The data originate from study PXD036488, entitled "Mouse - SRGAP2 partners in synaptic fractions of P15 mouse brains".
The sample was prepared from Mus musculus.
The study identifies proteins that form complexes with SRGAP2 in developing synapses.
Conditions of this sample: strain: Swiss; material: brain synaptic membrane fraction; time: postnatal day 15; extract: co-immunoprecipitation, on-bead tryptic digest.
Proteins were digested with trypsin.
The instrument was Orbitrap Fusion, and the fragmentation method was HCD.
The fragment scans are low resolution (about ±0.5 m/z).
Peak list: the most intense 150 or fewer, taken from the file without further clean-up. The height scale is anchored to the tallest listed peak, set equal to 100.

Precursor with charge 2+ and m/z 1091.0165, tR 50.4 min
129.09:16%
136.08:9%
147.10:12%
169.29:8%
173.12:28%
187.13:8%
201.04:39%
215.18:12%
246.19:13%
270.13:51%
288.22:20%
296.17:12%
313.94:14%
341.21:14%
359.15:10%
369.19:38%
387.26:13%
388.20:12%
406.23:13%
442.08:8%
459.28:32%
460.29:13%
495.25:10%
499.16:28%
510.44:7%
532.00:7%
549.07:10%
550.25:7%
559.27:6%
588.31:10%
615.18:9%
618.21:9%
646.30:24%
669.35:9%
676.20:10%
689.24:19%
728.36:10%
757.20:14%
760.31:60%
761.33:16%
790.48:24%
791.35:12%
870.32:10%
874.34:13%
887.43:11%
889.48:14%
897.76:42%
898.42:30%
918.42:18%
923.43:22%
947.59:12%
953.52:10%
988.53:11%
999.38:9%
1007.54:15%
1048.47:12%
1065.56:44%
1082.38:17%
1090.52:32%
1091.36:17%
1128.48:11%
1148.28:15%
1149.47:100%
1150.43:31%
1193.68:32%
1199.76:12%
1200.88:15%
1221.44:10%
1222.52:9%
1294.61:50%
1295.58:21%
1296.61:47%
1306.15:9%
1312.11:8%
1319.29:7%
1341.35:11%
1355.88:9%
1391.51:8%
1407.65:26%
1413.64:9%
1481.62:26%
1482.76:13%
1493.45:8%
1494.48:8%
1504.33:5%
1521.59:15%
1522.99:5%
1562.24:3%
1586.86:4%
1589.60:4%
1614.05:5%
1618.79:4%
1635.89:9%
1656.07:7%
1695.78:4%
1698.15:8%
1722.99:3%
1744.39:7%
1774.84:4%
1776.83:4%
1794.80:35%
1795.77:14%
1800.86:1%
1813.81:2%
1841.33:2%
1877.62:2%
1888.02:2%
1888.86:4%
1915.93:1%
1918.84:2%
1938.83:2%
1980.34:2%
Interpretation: TVSVPSEGQFPEYPQEGTTK (secure)
Mods: none; Elemental formula: C96H145N23O35; Theoretical neutral mass: 2180.0273 Da; Mass error: -4.1 ppm; Cleavages seen: 11 of 19; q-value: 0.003; Protein match: RAS protein activator like 2 (Rasal2, E9PW37); Protein's organism: Mus musculus
Matched peaks: 147.10 = y(1); 406.23 = y(4); 760.31 = y(7); 923.43 = y(8); 1149.47 = y(10); 1296.61 = y(11); 1481.62 = y(13); 1794.80 = y(16); 897.76 = y(16)^2; 947.59 = y(17)^2; 201.04 = b(2); 288.22 = b(3); 387.26 = b(4); 757.20 = b(8); 129.09 = y(1)-H2O; 646.30 = y(6)-NH3; 1407.65 = y(12)-NH3; 1776.83 = y(16)-H2O; 270.13 = b(3)-H2O; 369.19 = b(4)-H2O; 1915.93 = b(18)-H2O; 173.12 = a(2); 359.15 = a(4); 1618.79 = a(15); 136.08 = immonium Y; 761.33 = y(7) iso1; 1150.43 = y(10) iso1; 1482.76 = y(13) iso1; 1795.77 = y(16) iso1